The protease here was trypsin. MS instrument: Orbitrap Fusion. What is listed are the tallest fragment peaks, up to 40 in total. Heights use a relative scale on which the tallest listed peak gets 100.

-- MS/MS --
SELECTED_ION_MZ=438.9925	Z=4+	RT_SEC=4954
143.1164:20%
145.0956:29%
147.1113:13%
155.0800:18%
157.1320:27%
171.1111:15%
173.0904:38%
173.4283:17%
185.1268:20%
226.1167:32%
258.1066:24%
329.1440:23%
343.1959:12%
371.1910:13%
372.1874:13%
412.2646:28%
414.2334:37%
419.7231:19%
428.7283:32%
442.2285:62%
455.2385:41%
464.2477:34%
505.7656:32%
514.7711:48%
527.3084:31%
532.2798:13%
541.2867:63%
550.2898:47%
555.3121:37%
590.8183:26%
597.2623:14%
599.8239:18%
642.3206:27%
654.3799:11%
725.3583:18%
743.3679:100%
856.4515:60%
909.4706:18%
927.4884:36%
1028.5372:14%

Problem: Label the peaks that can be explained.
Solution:
147.11: y1
412.26: y3
642.32: y5
743.37: y6
372.19: y6^2
856.45: y7
428.73: y7^2
927.49: y8
464.25: y8^2
1028.54: y9
514.77: y9^2
550.29: y10^2
599.82: y11^2
185.13: b2
442.23: b5
555.31: b6
654.38: b7
725.36: y6-H2O
419.72: y7-H2O^2
909.47: y8-H2O
455.24: y8-H2O^2
505.77: y9-H2O^2
541.29: y10-H2O^2
590.82: y11-H2O^2
157.13: a2
414.23: a5
143.12: int GI-CO
145.10: int AT-CO
155.08: int AT-H2O
171.11: int GI
173.09: int AT
258.11: int AEG
329.14: int AAEG
343.20: int VATA
371.19: int AEGI

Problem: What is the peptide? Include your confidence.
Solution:
* IAAEGIVATALTDDHKK, probability 99%

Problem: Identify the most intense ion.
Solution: m/z 743.3679, ion y6, the last 6 residues (TDDHKK), charge 1+.